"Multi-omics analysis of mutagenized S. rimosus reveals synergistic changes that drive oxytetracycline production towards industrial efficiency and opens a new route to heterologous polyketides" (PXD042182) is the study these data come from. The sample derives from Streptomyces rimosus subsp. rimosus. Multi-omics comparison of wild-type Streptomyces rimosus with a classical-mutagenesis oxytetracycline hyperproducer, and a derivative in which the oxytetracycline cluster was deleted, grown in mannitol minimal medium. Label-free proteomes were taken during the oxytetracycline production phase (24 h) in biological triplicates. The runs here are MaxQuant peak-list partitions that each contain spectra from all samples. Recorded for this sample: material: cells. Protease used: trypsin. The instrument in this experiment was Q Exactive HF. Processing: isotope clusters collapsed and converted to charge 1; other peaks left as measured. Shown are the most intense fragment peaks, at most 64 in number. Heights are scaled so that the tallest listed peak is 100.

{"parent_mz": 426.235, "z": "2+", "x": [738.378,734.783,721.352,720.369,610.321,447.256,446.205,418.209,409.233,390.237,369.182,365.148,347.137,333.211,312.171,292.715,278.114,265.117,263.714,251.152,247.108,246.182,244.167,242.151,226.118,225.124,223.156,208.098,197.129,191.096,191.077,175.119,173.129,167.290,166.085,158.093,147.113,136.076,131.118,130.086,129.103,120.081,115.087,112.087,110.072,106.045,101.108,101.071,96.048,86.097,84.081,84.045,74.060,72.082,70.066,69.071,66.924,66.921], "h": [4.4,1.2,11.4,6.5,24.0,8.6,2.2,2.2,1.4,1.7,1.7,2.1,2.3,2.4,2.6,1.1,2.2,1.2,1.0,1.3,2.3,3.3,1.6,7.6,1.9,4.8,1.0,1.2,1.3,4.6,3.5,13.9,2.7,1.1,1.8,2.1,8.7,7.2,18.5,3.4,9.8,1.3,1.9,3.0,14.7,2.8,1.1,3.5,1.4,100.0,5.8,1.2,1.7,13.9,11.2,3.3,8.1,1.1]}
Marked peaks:
  72.082 Imm-V
  84.045 Imm-Q-NH3
  84.081 Imm-K-NH3
  86.097 Imm-L/I
  101.071 Imm-Q
  101.108 Imm-K
  129.103 y1-H2O
  130.086 y1-NH3
  136.076 Imm-Y
  147.113 y1
  225.124 b2-NH3
  242.151 b2
  246.182 y2
  278.114 int. YGG
  333.211 y3
  365.148 int. YGGS
  390.237 y4
  447.256 y5
  610.321 y6
  720.369 y7-H2O
  721.352 y7-NH3
  738.378 y7
Assignment: IQYGGSVK
ID confidence: confident, 99%
Competing matches: none close
PTMs: none | Molecular formula: C38H62N10O12 | Theoretical neutral mass: 850.4549 Da | Backbone bonds with an ion: 7 of 7 | Species: Streptomyces rimosus | Order taken from the database: none